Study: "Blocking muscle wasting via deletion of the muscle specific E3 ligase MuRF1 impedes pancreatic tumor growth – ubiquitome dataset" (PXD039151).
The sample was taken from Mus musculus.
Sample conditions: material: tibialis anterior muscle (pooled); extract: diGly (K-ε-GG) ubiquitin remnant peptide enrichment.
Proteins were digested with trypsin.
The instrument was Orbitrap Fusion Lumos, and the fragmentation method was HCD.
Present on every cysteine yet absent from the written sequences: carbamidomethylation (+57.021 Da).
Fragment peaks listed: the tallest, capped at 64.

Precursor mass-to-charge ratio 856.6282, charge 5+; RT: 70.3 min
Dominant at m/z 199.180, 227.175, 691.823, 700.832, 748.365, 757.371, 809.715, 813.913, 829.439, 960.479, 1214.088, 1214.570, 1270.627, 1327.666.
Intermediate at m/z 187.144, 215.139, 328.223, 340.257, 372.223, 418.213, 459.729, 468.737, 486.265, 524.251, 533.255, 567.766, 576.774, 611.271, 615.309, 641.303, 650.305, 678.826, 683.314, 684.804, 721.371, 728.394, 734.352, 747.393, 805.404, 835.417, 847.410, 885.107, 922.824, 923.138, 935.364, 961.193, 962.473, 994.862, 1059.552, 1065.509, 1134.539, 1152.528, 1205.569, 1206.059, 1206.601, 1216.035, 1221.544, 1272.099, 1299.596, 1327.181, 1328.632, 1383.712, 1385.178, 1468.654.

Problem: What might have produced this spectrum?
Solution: HRANIENTESFTLLIIPECNRYDTGKFVMTIENPAGK
Posterior probability: 99%

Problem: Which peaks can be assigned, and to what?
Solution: int TL-CO 187.144, int LL-CO 199.180, int TL 215.139, int LL 227.175, int TLL 328.223, int LLI 340.257, y(4) 372.223, b(7)++ 418.213, b(8)-H2O++ 459.729, b(8)++ 468.737, y(5) 486.265, b(9)-H2O++ 524.251, b(9)++ 533.255, b(10)-H2O++ 567.766, b(10)++ 576.774, y(6) 615.309, b(11)-H2O++ 641.303, b(11)++ 650.305, b(12)-H2O++ 691.823, b(12)++ 700.832, b(6) 721.371, y(7) 728.394, y(19)+++ 734.352, b(13)-H2O++ 748.365, b(13)++ 757.371, b(14)-NH3++ 805.404, y(21)+++ 809.715, b(14)++ 813.913, y(8) 829.439, b(7) 835.417, y(22)+++ 847.410, y(23)+++ 885.107, y(9) 960.479, y(10) 1059.552, b(9) 1065.509, b(10)-H2O 1134.539, b(10) 1152.528, y(21)-NH3++ 1205.569, y(11) 1206.601, y(21)++ 1214.088, y(22)++ 1270.627, b(11) 1299.596, b(22)-H2O++ 1327.666, y(24)++ 1383.712, b(23)-H2O++ 1385.178

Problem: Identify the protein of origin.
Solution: Titin (Ttn, A2ASS6), residues 22608 to 22644.